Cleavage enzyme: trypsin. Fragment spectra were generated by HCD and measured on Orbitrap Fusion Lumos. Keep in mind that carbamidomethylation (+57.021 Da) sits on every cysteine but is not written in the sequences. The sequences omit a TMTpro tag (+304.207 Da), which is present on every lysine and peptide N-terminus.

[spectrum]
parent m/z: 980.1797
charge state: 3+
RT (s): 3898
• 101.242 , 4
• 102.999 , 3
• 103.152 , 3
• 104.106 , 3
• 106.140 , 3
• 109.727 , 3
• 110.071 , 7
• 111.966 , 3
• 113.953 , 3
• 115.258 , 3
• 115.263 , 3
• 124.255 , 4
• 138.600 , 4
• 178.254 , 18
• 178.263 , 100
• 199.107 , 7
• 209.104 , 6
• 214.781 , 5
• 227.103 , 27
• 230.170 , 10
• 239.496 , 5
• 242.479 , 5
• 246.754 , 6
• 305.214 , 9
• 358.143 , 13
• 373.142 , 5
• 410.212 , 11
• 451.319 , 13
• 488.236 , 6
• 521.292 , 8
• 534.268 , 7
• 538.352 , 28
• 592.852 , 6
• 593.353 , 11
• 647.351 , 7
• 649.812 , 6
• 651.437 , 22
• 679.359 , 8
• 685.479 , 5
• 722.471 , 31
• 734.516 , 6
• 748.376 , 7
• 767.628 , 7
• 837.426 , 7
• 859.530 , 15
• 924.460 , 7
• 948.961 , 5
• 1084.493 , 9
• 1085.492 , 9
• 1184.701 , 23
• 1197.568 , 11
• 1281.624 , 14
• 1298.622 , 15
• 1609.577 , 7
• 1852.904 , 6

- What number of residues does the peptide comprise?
  22 residues.

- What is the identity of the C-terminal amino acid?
  The residue is lysine (K).

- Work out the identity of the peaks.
  imm(H) at 110.071; cleaved tag at 305.214; int PEM at 358.143; y1 at 451.319; b2 at 521.292; int PEVHA at 534.268; y2 at 538.352; y8++ at 592.852; int PEVHAI at 647.351; y3 at 651.437; b4 at 679.359; y4 at 722.471; b5-H2O at 748.376; b6 at 837.426; y5 at 859.530; b7 at 924.460; b8 at 1084.493; b8 iso1 at 1085.492; y8 at 1184.701; b9 at 1197.568; b10 at 1298.622

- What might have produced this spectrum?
  DTASSASCLTPEMVPEVHAISK
Conf.: 99%

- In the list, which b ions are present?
  b2, b4, b6, b7, b8, b9 and b10.

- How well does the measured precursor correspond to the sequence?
  Calc. m/z 980.1764, error +3.4 ppm.